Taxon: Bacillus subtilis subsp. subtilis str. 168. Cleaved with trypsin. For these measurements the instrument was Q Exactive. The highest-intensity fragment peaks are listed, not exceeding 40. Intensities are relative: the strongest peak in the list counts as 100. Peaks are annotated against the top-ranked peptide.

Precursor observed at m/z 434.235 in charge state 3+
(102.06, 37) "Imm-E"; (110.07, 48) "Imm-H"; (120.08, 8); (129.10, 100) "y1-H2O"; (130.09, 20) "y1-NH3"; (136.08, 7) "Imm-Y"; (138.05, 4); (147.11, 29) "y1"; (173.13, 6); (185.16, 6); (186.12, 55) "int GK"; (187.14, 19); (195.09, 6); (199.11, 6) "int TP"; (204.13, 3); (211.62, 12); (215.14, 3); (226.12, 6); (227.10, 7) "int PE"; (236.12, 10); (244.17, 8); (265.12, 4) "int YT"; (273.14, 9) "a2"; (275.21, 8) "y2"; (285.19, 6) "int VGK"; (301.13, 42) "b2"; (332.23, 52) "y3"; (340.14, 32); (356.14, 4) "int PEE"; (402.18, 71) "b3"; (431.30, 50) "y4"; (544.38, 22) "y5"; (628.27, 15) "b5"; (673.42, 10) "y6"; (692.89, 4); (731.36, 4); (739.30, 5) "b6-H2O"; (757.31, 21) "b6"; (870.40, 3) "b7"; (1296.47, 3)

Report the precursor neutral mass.
1299.683 Da, where the mass equals 3 times (m/z − 1.00728).

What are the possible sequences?
HYTPEELVGKK
P(correct): 99%

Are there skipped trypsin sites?
Number missed: 1, directly after K10.

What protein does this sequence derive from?
Methionine--tRNA ligase (metG, P37465), residues 608 to 618.

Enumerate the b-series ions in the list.
b2, b3, b5, b6 and b7.